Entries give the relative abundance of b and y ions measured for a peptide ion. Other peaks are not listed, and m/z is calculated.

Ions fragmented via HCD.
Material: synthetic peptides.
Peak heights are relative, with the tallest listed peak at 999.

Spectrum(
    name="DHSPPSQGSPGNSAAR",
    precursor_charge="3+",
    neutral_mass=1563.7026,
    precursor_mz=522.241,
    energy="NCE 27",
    m_z=[175.119, 253.093, 267.619, 311.135, 317.193, 336.675, 340.125, 375.164, 380.191, 403.675, 404.225, 437.178, 447.191, 472.731, 516.247, 518.268, 534.231, 575.290, 613.300, 621.263, 672.342, 749.321, 759.374, 806.343, 816.396, 893.375],
    int=[10, 80, 40, 30, 20, 739, 50, 50, 60, 220, 30, 40, 70, 10, 160, 60, 20, 150, 20, 70, 999, 60, 60, 110, 160, 130],
    ann=["y1", "b2", "b5^2+", "b6^2+", "y3", "y7^2+", "b3", "b7^2+", "y8^2+", "b8^2+", "y4", "b4", "b9^2+", "y10^2+", "y11^2+", "y5", "b5", "y6", "y13^2+", "b6", "y7", "b7", "y8", "b8", "y9", "b9"]
)

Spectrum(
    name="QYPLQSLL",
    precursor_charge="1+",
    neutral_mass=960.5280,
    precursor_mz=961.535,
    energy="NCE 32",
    m_z=[245.186, 292.129, 389.182, 460.277, 502.266, 670.413, 717.357, 830.441],
    int=[90, 270, 340, 200, 240, 999, 110, 150],
    ann=["y2", "b2", "b3", "y4", "b4", "y6", "b6", "b7"]
)

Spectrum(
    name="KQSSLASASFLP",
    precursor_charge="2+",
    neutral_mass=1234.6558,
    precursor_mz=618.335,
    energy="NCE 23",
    m_z=[116.071, 229.155, 376.223, 387.211, 430.727, 431.225, 504.261, 544.309, 560.803, 615.346, 702.378, 773.415, 860.447, 1007.516, 1120.600],
    int=[999, 220, 20, 10, 70, 30, 170, 40, 370, 60, 30, 40, 110, 629, 869],
    ann=["y1", "y2", "y3", "b8^2+", "b9^2+", "b4", "b10^2+", "b5", "b11^2+", "b6", "b7", "b8", "b9", "b10", "b11"]
)

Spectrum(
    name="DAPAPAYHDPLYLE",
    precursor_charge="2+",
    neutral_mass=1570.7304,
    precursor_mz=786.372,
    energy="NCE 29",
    m_z=[148.060, 187.071, 261.145, 284.124, 355.161, 424.208, 452.214, 518.230, 560.769, 574.772, 609.295, 634.345, 656.304, 686.314, 693.340, 712.846, 749.372, 823.373, 886.430, 938.400, 1035.453, 1049.494, 1120.531, 1148.537, 1217.584, 1288.621, 1311.600, 1385.674, 1424.684],
    int=[300, 100, 999, 579, 200, 110, 10, 30, 70, 60, 140, 160, 180, 20, 160, 20, 30, 70, 60, 140, 20, 40, 60, 370, 480, 60, 300, 30, 20],
    ann=["y1", "b2", "y2", "b3", "b4", "y3", "b5", "b10^2+", "y9^2+", "b11^2+", "y10^2+", "y5", "b12^2+", "b7", "y12^2+", "b13^2+", "y6", "b8", "y7", "b9", "b10", "y8", "y9", "b11", "y10", "y11", "b12", "y12", "b13"]
)

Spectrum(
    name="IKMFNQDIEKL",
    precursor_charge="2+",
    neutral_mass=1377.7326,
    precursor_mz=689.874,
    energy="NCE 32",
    m_z=[132.102, 242.186, 260.197, 373.227, 389.239, 502.324, 520.295, 617.350, 624.326, 633.332, 745.409, 762.397, 859.452, 877.424, 990.508, 1006.520, 1119.550, 1137.561, 1265.656],
    int=[80, 360, 430, 200, 100, 130, 40, 110, 40, 480, 70, 50, 230, 300, 110, 500, 300, 999, 60],
    ann=["y1", "b2", "y2", "b3", "y3", "y4", "b4", "y5", "b10^2+", "y10^2+", "y6", "b6", "y7", "b7", "b8", "y8", "b9", "y9", "y10"]
)

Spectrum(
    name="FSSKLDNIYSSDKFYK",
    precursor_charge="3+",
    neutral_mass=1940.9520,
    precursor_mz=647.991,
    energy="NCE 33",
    m_z=[147.113, 235.108, 293.173, 310.176, 322.140, 394.203, 396.698, 437.719, 450.235, 453.240, 457.245, 519.251, 563.319, 585.340, 678.346, 690.328, 700.366, 746.870, 787.398, 792.389, 810.917, 816.899, 854.433, 874.430, 897.949, 905.473, 1037.494, 1150.578, 1264.621, 1379.648],
    int=[460, 150, 40, 190, 20, 60, 90, 150, 70, 40, 280, 200, 120, 290, 150, 50, 180, 60, 290, 889, 50, 30, 130, 999, 70, 410, 639, 40, 30, 30],
    ann=["y1", "b2", "y4^2+", "y2", "b3", "y6^2+", "b7^2+", "y7^2+", "b4", "b8^2+", "y3", "y8^2+", "b5", "y4", "b6", "y11^2+", "y5", "y12^2+", "y6", "b7", "y13^2+", "b14^2+", "y14^2+", "y7", "y15^2+", "b8", "y8", "y9", "y10", "y11"]
)

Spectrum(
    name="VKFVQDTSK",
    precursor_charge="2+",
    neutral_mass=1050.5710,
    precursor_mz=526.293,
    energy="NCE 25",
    m_z=[228.171, 234.145, 335.193, 375.239, 450.219, 476.759, 578.278, 677.346, 717.393, 824.415, 952.510],
    int=[270, 10, 60, 60, 20, 270, 90, 160, 40, 999, 20],
    ann=["b2", "y2", "y3", "b3", "y4", "y8^2+", "y5", "y6", "b6", "y7", "y8"]
)

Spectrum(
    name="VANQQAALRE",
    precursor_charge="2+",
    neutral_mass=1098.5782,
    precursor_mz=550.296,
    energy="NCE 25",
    m_z=[148.060, 171.113, 285.156, 304.162, 408.222, 413.214, 417.246, 465.244, 476.770, 488.283, 500.762, 541.273, 559.320, 612.310, 683.347, 687.378, 796.431, 815.437, 929.480, 1000.517],
    int=[110, 529, 230, 460, 140, 330, 300, 779, 220, 569, 380, 240, 999, 40, 30, 869, 30, 310, 360, 120],
    ann=["y1", "b2", "b3", "y2", "y7^2+", "b4", "y3", "y8^2+", "b9^2+", "y4", "y9^2+", "b5", "y5", "b6", "b7", "y6", "b8", "y7", "y8", "y9"]
)

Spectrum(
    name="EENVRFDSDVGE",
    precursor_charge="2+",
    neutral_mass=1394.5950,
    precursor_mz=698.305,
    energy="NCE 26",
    m_z=[148.060, 205.082, 304.150, 373.135, 546.733, 596.267, 890.400, 924.406, 1092.459, 1137.517, 1191.528, 1248.549],
    int=[270, 729, 120, 90, 230, 100, 90, 110, 999, 110, 679, 250],
    ann=["y1", "y2", "y3", "b3", "b9^2+", "b10^2+", "b7", "y8", "b9", "y10", "b10", "b11"]
)